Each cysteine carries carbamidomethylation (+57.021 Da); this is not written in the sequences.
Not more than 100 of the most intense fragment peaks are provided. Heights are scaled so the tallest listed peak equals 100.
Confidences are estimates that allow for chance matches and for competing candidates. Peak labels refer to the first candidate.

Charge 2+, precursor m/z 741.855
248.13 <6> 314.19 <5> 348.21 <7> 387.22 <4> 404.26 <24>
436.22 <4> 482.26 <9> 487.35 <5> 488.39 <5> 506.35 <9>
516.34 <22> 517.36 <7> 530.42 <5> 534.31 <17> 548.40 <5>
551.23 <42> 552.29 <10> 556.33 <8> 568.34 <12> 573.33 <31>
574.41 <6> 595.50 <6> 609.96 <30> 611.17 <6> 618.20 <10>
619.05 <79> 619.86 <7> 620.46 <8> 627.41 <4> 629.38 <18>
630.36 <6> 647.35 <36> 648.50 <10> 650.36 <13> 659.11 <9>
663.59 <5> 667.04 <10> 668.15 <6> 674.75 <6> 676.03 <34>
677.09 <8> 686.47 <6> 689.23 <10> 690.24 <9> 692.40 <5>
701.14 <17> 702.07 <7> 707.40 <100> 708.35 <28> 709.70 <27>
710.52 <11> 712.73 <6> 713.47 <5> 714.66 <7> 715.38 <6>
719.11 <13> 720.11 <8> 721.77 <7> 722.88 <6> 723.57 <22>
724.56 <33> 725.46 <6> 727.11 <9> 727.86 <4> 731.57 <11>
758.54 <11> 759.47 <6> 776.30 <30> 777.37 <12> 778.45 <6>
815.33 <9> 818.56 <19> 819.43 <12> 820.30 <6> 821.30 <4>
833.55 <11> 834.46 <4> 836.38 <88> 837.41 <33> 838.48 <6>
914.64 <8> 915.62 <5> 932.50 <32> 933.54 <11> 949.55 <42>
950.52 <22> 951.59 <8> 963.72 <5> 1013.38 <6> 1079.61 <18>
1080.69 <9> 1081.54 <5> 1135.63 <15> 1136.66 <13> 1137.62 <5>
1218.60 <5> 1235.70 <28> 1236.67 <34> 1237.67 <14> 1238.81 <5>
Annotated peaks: 248.13 [y2 +N(deam)N]; 404.26 [y3 +R]; 551.23 [y4 +M(ox)]; 650.36 [y5 +V]; 707.40 [y6 +G]; 836.38 [y7 +E]; 949.55 [y8 +I]; 1135.63 [y9 +W]; 568.34 [y9²⁺]; 1236.67 [y10 +T]; 619.05 [y10²⁺]; 348.21 [b3 +FVT]; 534.31 [b4 +W]; 647.35 [b5 +I]; 776.30 [b6 +E]; 833.55 [b7 +G]; 932.50 [b8 +V]; 1079.61 [b9 +M(ox)]; 1235.70 [b10 +R]; 676.03 [b11²⁺ +N(deam)]; 387.22 [y3-NH3]; 516.34 [b4-H2O]; 629.38 [b5-H2O]; 506.35 [a4]; 517.36 [b4-H2O 13C]; 552.29 [y4 13C]; 648.50 [b5 13C]; 708.35 [y6 13C]; 777.37 [b6 13C]; 834.46 [b7 13C]; 837.41 [y7 13C]; 933.54 [b8 13C]; 950.52 [y8 13C]; 1080.69 [b9 13C]; 1136.66 [y9 13C]; 1237.67 [y10 13C]
Top hit: FVTWIEGVM(ox)RN(deam)N
Confidence: 0.45
Next best: FVTWIEGVM(ox)RNN(deam) (0.45)
The doubt is over which residue is modified.
From protein: Plasminogen (PLG, P00747); Organism: Homo sapiens

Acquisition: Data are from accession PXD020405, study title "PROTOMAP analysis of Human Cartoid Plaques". The sample originates from Homo sapiens. Experimental condition: material: carotid atherosclerotic plaque tissue; clinical group: carotid atherosclerosis; method: SDS-PAGE in-gel tryptic digest, label-free LC-MS/MS; fraction: gel band 1. For digestion, trypsin was used. Fragmentation type: CID. Expect fragment mass errors of up to 0.5 m/z.